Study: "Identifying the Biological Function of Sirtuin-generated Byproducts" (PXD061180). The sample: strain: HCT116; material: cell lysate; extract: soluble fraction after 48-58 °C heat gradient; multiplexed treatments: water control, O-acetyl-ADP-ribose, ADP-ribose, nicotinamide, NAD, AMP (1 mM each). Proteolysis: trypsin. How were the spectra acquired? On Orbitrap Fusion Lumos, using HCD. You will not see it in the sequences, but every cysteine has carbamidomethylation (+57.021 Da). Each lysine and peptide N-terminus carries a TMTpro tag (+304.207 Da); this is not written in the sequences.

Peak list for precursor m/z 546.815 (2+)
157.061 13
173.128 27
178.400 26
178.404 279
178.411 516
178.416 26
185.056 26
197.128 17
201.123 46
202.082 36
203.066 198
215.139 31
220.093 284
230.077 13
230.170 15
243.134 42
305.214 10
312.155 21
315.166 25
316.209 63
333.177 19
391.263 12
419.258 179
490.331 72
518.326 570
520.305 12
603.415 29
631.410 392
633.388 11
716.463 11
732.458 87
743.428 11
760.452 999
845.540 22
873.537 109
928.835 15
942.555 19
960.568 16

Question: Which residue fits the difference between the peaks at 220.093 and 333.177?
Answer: With a residue mass of 113.084, leucine or isoleucine (L/I) matches the gap of 113.084.

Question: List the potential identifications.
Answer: NVLELSN
Est. probability: 99%

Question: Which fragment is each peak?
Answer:
m/z 173.128: int LS-CO
m/z 201.123: int LS
m/z 202.082: y2-H2O
m/z 203.066: y2-NH3
m/z 215.139: int LE-CO
m/z 220.093: y2
m/z 243.134: int LE
m/z 305.214: tag ion
m/z 315.166: y3-H2O
m/z 333.177: y3
m/z 391.263: a1
m/z 419.258: b1
m/z 490.331: a2
m/z 518.326: b2
m/z 603.415: a3
m/z 631.410: b3
m/z 732.458: a4
m/z 743.428: b4-NH3
m/z 760.452: b4
m/z 845.540: a5
m/z 873.537: b5
m/z 942.555: b6-H2O
m/z 960.568: b6

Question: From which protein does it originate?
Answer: Receptor-type tyrosine-protein phosphatase F (PTPRF, P10586), residues 283 to 289.